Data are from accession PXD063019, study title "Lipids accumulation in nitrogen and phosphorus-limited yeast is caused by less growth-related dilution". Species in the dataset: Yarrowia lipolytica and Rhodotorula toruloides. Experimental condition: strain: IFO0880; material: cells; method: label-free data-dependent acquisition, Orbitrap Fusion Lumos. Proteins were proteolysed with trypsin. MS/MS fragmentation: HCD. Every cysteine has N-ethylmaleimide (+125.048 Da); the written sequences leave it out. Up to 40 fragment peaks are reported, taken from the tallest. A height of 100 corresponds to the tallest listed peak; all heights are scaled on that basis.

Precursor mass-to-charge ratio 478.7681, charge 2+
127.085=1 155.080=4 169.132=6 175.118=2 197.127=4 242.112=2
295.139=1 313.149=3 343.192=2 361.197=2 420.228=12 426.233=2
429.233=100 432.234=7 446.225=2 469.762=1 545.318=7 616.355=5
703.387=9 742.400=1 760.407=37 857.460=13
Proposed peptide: VPGSAIAWR
How sure: secure
Molecular formula: C44H69N13O11
Calculated mass: 955.5240 Da
Intensity explained: 99%
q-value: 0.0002
Residues whose order the peaks leave open: none
Annotation:
internal-PG-CO 127.085
internal-PG 155.080
a2 169.132
y1 175.118
b2 197.127
internal-PGS 242.112
internal-PGSA 313.149
y6-H2O(2+) 343.192
y2 361.197
y8-H2O(2+) 420.228
internal-PGSAI 426.233
y8(2+) 429.233
y3 432.234
precursor-H2O(2+) 469.762
y4 545.318
y5 616.355
y6 703.387
y7-H2O 742.400
y7 760.407
y8 857.460